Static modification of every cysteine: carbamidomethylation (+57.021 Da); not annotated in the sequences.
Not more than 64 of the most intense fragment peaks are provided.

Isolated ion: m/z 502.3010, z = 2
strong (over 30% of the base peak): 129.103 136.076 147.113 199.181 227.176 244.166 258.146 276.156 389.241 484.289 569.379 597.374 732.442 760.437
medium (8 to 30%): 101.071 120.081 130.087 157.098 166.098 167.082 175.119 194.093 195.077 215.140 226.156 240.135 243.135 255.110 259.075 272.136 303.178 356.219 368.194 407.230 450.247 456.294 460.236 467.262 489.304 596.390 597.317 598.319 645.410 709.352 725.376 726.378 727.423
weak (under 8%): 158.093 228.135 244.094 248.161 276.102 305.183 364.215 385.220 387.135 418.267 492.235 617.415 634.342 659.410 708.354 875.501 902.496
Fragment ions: 129.103 -> y1-H2O, 130.087 -> y1-NH3, 136.076 -> immonium Y, 147.113 -> y1, 226.156 -> y2-H2O, 244.166 -> y2, 255.110 -> b2-NH3, 272.136 -> b2, 368.194 -> b3-NH3, 385.220 -> b3, 407.230 -> y3, 456.294 -> a4, 467.262 -> b4-NH3, 484.289 -> b4, 569.379 -> a5, 597.374 -> b5, 732.442 -> a6, 760.437 -> b6
Candidate peptides:
1. DRLVIYPK	99%
Mods: none
Elemental formula: C47H78N12O12
Theoretical neutral mass: 1002.5862 Da
Error: +1.2 ppm
Intensity explained: 46%
Backbone bonds with an ion: 6 of 7
Taxon: Fusobacterium nucleatum
Precursor neutral mass: 1002.587 Da
Likely also present: VGADGIALGTK/2 at m/z 501.29, with 157.098 -> b2, 228.135 -> b3, 248.161 -> y2, 305.183 -> y3, 418.267 -> y4, 489.304 -> y5, 659.410 -> y7, 902.496 -> y10

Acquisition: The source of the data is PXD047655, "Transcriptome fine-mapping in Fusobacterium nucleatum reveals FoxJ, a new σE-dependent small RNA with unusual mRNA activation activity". The sample originates from Fusobacterium nucleatum subsp. nucleatum ATCC 23726. Sample conditions: strain: ATCC 23726; material: cells; genome: NZ_CP028109.1. The peptides result from digestion with trypsin. Data were collected with HCD fragmentation on Orbitrap Fusion.